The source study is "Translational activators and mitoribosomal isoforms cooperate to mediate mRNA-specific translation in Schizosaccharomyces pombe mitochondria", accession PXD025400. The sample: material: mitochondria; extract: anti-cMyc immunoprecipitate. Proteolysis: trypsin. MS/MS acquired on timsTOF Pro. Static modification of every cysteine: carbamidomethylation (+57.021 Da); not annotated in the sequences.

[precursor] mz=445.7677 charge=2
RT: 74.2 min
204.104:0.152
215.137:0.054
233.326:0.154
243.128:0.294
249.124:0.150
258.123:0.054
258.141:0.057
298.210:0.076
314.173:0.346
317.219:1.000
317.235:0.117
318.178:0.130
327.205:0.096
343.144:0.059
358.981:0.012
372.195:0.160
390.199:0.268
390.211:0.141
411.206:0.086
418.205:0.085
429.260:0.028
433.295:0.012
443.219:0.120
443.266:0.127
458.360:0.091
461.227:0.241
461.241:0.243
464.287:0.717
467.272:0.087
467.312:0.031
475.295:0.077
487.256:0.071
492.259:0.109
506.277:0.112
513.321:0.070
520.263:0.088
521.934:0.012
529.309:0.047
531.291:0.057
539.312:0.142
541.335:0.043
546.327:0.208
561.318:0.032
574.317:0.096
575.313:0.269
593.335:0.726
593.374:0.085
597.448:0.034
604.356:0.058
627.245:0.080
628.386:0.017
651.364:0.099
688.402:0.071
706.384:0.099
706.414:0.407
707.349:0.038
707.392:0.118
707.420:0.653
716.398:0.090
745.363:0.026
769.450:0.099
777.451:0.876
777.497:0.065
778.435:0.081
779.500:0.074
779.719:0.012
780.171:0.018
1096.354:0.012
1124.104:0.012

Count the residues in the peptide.
Number of residues: 8.

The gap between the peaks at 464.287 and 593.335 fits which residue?
For a gap of 129.048, the match is glutamate (E), with residue mass 129.043.

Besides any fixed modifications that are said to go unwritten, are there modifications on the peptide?
No, none to report.

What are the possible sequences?
LALEFLGK (prob. 99%)

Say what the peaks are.
| m/z | ion |
|---|---|
| 317.219 | y3 |
| 777.451 | y7 |
| 593.335 | y5 |
| 464.287 | y4 |
| 706.414 | y6 |
| 314.173 | internal ALE |
| 575.313 | y5-H2O |
| 390.199 | internal LEF |
| 461.241 | internal ALEF |
| 298.210 | b3 |
| 688.402 | y6-H2O |

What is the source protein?
V-type proton ATPase subunit B (vma2, P31411), residues 428 to 435.

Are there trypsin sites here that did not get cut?
No, none.

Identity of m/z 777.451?
m/z 777.451: y7, the last 7 residues (ALEFLGK), charge 1+.